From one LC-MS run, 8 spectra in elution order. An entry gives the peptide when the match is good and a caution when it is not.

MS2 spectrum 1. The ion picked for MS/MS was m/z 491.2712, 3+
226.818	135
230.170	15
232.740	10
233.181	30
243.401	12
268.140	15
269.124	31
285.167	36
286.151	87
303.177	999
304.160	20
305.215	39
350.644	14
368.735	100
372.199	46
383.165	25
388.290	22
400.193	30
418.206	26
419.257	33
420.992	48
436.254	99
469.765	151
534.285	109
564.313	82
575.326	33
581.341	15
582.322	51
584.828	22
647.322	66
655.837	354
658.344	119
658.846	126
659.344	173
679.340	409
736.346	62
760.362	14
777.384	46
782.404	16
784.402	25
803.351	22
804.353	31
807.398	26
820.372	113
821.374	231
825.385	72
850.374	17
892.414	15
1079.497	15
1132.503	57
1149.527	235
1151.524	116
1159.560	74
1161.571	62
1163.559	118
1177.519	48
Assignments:
304.16	y2 +ER
368.74	y3(2+) +K[TMTpro]
469.77	y5(2+) +SD
419.26	b1 +[TMTpro]-N
534.29	b2 +D
736.35	b4 +SD
584.83	b5(2+) +K[TMTpro]
286.15	y2-18
305.22	tag ion
Assignment: [TMTpro]-NDSDK[TMTpro]ER (prob. 0.40)

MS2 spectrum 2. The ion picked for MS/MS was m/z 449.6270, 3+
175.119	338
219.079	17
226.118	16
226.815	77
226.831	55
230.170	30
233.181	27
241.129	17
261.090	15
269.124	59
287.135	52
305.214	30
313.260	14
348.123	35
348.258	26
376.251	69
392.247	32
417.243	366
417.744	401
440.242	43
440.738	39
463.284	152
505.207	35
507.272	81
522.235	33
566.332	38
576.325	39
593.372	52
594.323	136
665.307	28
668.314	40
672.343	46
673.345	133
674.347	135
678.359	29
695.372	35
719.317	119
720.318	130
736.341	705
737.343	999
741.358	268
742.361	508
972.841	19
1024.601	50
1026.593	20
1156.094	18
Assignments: none made
Assignment: no confident match

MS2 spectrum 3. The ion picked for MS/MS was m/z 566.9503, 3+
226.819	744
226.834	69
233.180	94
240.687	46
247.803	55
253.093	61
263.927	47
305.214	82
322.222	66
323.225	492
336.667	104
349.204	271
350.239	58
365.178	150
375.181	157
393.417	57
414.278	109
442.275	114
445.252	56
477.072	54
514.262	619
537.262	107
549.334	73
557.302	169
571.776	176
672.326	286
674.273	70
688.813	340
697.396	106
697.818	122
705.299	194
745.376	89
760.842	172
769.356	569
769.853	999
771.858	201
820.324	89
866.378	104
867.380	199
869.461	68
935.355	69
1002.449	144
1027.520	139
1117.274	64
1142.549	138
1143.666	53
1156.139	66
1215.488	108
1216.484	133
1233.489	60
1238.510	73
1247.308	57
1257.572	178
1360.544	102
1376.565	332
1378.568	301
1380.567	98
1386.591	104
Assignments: none made
Assignment: unassigned

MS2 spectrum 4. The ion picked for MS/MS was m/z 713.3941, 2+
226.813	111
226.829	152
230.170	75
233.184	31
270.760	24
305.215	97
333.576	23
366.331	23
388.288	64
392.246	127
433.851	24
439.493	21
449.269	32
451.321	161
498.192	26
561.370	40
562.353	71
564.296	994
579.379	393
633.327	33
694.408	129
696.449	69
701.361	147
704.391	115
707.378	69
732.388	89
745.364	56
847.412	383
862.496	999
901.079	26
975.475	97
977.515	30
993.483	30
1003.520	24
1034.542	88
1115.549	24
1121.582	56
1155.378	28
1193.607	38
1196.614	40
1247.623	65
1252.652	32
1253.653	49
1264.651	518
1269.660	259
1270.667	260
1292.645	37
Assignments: none made
Assignment: unassigned

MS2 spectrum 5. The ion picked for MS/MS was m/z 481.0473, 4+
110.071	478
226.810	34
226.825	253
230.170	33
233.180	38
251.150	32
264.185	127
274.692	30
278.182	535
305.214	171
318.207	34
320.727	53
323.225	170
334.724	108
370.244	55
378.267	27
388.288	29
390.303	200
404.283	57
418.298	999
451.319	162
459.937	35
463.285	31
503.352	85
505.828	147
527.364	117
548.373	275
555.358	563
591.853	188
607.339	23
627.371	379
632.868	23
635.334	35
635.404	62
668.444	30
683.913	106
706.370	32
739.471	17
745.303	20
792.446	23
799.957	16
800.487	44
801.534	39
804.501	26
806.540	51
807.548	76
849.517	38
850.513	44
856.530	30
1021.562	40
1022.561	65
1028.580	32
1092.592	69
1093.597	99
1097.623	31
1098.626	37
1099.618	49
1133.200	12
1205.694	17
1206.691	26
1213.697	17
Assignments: none made
Assignment: none found

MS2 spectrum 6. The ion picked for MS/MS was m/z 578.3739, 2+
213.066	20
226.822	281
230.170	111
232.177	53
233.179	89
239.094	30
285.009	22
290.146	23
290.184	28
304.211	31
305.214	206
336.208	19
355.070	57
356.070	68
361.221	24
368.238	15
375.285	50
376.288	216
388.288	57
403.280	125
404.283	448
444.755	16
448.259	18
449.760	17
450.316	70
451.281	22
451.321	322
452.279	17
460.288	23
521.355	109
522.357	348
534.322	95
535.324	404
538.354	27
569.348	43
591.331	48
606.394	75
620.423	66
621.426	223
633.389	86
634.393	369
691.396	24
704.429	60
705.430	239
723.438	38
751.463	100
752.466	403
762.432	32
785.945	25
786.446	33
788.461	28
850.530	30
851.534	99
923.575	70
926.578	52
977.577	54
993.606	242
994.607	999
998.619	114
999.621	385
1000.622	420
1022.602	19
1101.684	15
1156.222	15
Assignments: none made
Assignment: unassigned

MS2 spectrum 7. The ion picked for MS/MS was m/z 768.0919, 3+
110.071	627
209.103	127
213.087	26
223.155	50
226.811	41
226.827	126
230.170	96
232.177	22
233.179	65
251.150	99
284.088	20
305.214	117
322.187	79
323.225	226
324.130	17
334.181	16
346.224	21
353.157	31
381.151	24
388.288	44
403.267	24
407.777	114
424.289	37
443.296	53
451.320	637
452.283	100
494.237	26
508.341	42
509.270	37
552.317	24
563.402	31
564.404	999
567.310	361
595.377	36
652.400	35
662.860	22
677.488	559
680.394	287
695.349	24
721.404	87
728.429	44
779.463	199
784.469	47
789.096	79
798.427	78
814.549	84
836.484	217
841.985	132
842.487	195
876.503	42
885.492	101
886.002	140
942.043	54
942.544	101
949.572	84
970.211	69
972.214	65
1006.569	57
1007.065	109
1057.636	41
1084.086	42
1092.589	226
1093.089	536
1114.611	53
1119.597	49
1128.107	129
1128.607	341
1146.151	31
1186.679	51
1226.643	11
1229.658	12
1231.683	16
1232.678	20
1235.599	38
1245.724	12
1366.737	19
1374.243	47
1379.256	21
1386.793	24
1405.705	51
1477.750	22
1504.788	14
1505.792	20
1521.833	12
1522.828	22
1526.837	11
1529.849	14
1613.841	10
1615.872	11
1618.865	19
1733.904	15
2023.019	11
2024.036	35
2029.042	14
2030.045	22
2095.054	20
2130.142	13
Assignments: none made
Assignment: no peptide assigned

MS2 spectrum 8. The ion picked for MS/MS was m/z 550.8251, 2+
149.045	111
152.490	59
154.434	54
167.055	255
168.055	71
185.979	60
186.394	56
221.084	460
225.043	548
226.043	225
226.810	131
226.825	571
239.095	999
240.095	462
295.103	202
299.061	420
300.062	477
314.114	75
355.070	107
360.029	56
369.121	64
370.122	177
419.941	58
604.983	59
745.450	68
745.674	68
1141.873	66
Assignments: none made
Assignment: no confident match

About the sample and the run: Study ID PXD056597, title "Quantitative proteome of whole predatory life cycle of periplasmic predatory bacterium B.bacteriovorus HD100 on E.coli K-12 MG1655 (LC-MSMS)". The sample under study is from Bdellovibrio bacteriovorus HD100. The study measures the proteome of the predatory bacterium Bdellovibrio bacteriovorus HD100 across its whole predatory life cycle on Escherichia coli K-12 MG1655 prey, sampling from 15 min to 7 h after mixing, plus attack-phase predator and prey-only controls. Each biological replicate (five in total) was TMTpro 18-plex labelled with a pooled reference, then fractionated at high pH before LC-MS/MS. Sample conditions: strain: HD100 and K-12 MG1655; material: cell pellet; genotype: wild type; medium: Ca/HEPES buffer. enzyme=trypsin. Instrument | Orbitrap Fusion Lumos.